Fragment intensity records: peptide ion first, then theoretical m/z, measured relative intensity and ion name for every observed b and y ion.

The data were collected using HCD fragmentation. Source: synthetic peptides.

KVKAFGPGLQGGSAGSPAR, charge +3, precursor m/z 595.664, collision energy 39
mz 172.108 abund 9 (y3^2)
mz 175.119 abund 26 (y1)
mz 228.171 abund 7 (b2)
mz 246.156 abund 2 (y2)
mz 343.209 abund 22 (y3)
mz 356.266 abund 4 (b3)
mz 393.237 abund 4 (b8^2)
mz 430.241 abund 10 (y4)
mz 449.779 abund 2 (b9^2)
mz 487.262 abund 59 (y5)
mz 558.299 abund 37 (y6)
mz 574.371 abund 4 (b5)
mz 577.799 abund 2 (y13^2)
mz 631.393 abund 7 (b6)
mz 645.331 abund 20 (y7)
mz 702.353 abund 28 (y8)
mz 759.374 abund 100 (y9)
mz 785.467 abund 13 (b8)
mz 887.433 abund 25 (y10)
mz 898.551 abund 9 (b9)
mz 1000.517 abund 3 (y11)
mz 1057.538 abund 5 (y12)
mz 1154.591 abund 1 (y13)
mz 1211.613 abund 1 (y14)

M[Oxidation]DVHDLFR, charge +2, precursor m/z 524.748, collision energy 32
mz 175.119 abund 16 (y1)
mz 263.070 abund 32 (b2)
mz 322.187 abund 9 (y2)
mz 344.182 abund 62 (y5^2)
mz 362.138 abund 22 (b3)
mz 393.716 abund 51 (y6^2)
mz 435.271 abund 33 (y3)
mz 451.230 abund 12 (y7^2)
mz 499.197 abund 6 (b4)
mz 550.298 abund 62 (y4)
mz 614.224 abund 7 (b5)
mz 687.357 abund 100 (y5)
mz 727.308 abund 5 (b6)
mz 786.426 abund 26 (y6)
mz 874.376 abund 3 (b7)
mz 901.453 abund 15 (y7)

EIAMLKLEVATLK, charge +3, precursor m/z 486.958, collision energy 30
mz 147.113 abund 32 (y1)
mz 260.197 abund 31 (y2)
mz 361.245 abund 17 (y3)
mz 432.282 abund 26 (y4)
mz 451.289 abund 39 (y8^2)
mz 507.832 abund 58 (y9^2)
mz 531.350 abund 27 (y5)
mz 573.352 abund 40 (y10^2)
mz 608.870 abund 100 (y11^2)
mz 660.393 abund 36 (y6)
mz 665.412 abund 3 (y12^2)
mz 686.391 abund 4 (b6)
mz 773.477 abund 70 (y7)
mz 901.572 abund 24 (y8)
mz 1014.656 abund 12 (y9)

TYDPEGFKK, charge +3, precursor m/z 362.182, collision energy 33
mz 147.113 abund 100 (y1)
mz 211.642 abund 5 (y3^2)
mz 265.118 abund 16 (b2)
mz 275.208 abund 62 (y2)
mz 353.200 abund 92 (y6^2)
mz 380.145 abund 27 (b3)
mz 410.714 abund 5 (y7^2)
mz 422.276 abund 14 (y3)
mz 479.298 abund 100 (y4)
mz 608.340 abund 81 (y5)
mz 705.393 abund 97 (y6)
mz 820.420 abund 5 (y7)